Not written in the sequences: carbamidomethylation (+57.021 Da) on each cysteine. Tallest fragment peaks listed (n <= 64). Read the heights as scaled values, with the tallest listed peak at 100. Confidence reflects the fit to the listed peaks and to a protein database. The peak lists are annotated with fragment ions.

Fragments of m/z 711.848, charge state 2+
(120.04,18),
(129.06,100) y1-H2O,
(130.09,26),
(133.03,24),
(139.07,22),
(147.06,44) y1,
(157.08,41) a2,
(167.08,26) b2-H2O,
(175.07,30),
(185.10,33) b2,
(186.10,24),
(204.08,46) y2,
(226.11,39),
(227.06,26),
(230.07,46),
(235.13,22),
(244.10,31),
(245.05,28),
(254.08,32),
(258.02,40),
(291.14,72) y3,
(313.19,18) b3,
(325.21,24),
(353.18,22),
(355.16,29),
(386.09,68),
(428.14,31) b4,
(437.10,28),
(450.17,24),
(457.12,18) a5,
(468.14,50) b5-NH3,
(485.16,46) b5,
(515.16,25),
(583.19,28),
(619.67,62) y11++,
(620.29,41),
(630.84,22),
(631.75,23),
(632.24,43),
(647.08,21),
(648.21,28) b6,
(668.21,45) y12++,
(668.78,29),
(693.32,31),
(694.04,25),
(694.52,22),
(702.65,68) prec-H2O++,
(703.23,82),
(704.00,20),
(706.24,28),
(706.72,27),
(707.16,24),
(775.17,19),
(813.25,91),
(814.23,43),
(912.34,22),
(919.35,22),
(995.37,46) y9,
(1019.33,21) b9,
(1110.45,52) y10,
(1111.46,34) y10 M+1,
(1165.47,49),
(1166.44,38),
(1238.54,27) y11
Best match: SPKDGYQENISGK
Estimated confidence: confident
Modified residues: none
Molecular formula: C60H95N17O23
Calculated mass: 1421.6787 Da
Intensity explained: 40%
Bond coverage: 10 of 12
Source protein: Sciellin (SCEL, O95171)
Location: 590-602
Species: Homo sapiens
Measured neutral mass: 1421.681 Da

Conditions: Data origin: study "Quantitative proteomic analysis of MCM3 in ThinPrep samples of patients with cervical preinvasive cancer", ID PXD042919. Sample: Homo sapiens. Sample details: material: cervical cytology cells (ThinPrep liquid-based sample); method: Orbitrap Fusion Lumos, DDA. Proteins were proteolysed with trypsin. Fragment masses are of low resolution, good to about 0.5 m/z.